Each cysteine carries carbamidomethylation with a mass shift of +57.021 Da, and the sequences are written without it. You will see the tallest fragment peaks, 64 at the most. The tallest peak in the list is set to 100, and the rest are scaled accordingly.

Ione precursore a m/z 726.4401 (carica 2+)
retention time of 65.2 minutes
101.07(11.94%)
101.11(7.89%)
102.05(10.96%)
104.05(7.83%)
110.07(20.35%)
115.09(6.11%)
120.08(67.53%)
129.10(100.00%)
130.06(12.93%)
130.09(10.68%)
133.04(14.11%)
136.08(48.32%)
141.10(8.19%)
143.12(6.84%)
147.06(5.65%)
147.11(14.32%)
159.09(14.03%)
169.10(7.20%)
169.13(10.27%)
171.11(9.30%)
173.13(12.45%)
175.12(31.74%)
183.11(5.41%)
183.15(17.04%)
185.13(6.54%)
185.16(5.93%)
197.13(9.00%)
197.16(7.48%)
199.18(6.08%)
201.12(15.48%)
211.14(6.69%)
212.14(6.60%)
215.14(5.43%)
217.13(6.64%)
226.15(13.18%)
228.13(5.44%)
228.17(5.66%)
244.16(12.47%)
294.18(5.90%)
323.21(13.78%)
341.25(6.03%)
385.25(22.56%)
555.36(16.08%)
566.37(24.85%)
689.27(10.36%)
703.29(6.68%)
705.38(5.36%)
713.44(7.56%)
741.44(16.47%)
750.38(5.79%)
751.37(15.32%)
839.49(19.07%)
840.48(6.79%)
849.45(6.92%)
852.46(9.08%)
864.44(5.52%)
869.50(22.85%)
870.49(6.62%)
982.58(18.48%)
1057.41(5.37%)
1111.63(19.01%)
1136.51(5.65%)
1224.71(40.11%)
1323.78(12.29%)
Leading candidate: KVLEIQWGIPIR - 0.99
Mods: none
Elemental formula: C69H114N18O16
Protein: Protein SPATA31F1 (SPATA31F1, Q6ZU69)
Position in protein: 898-909
Taxon: Homo sapiens
Labelled peaks: 101.07 = Q immonium, 101.11 = a1, 102.05 = E immonium, 159.09 = W immonium, 175.12 = y1, 211.14 = b2-NH3, 228.17 = b2, 341.25 = b3, 385.25 = y3, 555.36 = y5, 741.44 = y6, 869.50 = y7, 982.58 = y8, 1111.63 = y9, 1224.71 = y10, 1323.78 = y11

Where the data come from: Species of origin: Homo sapiens. Conditions of this sample: material: ejaculated spermatozoa. The peptides result from digestion with trypsin. Peptide fragmentation: HCD.